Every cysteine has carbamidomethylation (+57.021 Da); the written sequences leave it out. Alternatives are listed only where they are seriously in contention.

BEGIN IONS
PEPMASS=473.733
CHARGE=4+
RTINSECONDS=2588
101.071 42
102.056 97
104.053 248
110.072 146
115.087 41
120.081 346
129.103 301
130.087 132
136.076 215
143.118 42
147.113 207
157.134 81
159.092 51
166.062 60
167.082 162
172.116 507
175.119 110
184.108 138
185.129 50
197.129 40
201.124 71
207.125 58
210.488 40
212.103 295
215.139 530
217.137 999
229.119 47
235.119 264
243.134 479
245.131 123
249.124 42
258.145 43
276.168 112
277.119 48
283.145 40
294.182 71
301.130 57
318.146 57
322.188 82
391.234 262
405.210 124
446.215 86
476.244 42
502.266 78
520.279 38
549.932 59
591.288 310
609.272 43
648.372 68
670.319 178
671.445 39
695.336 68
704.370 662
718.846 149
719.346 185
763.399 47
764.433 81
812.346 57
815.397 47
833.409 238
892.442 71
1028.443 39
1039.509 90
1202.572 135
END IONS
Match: MIPNPHYFEDKEPFK, probability 99%
Formula: C89H126N20O24S
Calculated mass: 1890.8975 Da
Bonds covered: 12 of 14
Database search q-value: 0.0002
Stretches of unproven order: M1-I2, P3-N4
Peak labels:
a2	217.14
immonium F	120.08
y1-H2O	129.10
y3	391.23
immonium M	104.05
immonium Y	136.08
y1	147.11
y11++ isotope	719.35
y10++	670.32
y11++	718.85
immonium H	110.07
y9	1202.57
y1-NH3	130.09
b2	245.13
immonium E	102.06
y8	1039.51
internal PNPH	446.22
y4-H2O	502.27
y7	892.44
y2	294.18
y5	648.37
y13+++	549.93
y6	763.40
y13-H2O++	815.40
y4	520.28

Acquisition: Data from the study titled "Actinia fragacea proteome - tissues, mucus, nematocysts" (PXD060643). The sample was obtained from Actinia fragacea. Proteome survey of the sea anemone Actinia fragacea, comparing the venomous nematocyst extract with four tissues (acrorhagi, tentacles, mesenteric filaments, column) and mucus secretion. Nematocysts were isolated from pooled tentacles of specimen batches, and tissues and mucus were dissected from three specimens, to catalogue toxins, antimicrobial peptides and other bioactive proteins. Proteins were subjected to digestion with trypsin. The instrument in this experiment was Q Exactive HF; ions were fragmented by HCD.